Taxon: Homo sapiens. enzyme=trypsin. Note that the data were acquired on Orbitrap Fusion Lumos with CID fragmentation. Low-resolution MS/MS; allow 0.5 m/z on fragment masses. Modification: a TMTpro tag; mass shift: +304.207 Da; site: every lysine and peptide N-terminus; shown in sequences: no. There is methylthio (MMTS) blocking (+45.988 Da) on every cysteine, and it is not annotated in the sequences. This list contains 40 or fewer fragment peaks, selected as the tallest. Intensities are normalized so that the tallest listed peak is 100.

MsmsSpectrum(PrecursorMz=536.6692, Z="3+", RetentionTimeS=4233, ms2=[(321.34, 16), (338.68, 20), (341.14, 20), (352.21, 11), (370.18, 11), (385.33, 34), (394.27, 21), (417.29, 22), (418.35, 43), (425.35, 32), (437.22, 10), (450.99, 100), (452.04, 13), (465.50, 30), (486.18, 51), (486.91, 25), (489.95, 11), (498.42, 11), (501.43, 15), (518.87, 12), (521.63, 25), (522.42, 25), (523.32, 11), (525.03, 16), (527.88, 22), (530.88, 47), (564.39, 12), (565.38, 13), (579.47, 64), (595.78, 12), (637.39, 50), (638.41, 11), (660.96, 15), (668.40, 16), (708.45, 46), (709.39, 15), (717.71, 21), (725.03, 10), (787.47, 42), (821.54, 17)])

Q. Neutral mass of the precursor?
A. 1606.986 Da, which is the difference m/z − 1.00728 multiplied by 3.

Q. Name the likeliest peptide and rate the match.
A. LPGSQLAVLHIR
How sure: firm, 99%

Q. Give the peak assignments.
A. b1 at 418.35 | y3 at 425.35 | b6++ at 450.99 | b7++ at 486.18 | y9++ at 518.87 | p-H2O+++ at 530.88 | y11++ at 595.78 | y5 at 637.39 | y5 M+1 at 638.41 | b10++ at 660.96 | y6 at 708.45 | y6 M+1 at 709.39 | b11++ at 717.71 | b5 at 787.47 | y7 at 821.54

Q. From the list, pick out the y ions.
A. y3, y5, y6, y7, y9 and y11.